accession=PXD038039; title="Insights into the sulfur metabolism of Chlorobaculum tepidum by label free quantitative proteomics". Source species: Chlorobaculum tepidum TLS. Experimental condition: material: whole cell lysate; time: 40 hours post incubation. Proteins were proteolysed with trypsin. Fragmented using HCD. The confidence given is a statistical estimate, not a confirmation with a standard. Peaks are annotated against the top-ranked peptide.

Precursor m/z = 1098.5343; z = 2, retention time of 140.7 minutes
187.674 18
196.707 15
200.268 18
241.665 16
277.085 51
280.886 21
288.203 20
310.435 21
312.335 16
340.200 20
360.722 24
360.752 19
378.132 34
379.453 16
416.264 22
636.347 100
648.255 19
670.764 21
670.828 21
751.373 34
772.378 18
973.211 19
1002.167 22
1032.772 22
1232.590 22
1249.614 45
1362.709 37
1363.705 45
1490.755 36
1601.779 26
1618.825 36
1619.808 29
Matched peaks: y2 at 288.203 | y3 at 416.264 | y5 at 636.347 | y6 at 751.373 | y10 at 1249.614 | y11 at 1362.709 | y12 at 1490.755 | y13 at 1618.825 | b2 at 277.085 | b3 at 378.132 | y10-NH3 at 1232.590 | y13-NH3 at 1601.779 | y11 isotope at 1363.705
Assignment: M(ox)ETSIQQLQQEIDGYQIR, probability 0.99
Monoisotopic mass: 2195.0528 Da; Explained intensity: 57%; Cleavages seen: 10 of 17; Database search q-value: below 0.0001; Protein match: Phenylalanine--tRNA ligase alpha subunit (pheS, Q8KAM6); Location: 1-18; Observed mass: 2195.054 Da